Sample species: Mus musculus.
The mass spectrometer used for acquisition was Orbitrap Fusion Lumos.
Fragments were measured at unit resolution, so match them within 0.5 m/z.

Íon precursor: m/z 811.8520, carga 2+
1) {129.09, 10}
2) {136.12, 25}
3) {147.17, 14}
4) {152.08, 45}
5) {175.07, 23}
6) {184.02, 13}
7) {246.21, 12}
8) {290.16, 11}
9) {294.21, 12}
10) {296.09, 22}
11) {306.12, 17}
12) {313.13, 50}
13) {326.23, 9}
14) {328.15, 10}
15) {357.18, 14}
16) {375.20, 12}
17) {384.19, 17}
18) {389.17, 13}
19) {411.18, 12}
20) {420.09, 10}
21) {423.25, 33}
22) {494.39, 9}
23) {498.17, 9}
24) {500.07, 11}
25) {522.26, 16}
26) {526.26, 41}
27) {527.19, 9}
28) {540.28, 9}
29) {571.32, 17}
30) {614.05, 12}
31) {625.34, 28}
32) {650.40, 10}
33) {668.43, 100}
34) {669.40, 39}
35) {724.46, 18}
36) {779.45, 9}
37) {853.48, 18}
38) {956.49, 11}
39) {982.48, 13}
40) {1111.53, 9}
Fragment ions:
mz,ion
147.17,y1
246.21,y2
375.20,y3
571.32,y5
668.43,y6
411.18,b3
129.09,y1-H2O
357.18,y3-H2O
650.40,y6-H2O
779.45,y7-H2O
184.02,b2-H3PO4
313.13,b3-H3PO4
384.19,b4-H3PO4
498.17,b5-H3PO4
526.26,b10-H3PO4^2
669.40,y6+i
Sequences that fit:
- S(ph)NEANTEEPPVEVK, 0.98
PTMs: phosphorylation on S1; Formula: C64H104N17O30P; Calculated monoisotopic mass: 1621.6873 Da; Precursor mass error: +1.3 ppm; Intensity explained: 49%; Backbone bonds with an ion: 6 of 13; Protein's organism: Mus musculus; Stretches of unproven order: S1-E3, A4-E8, P10-V11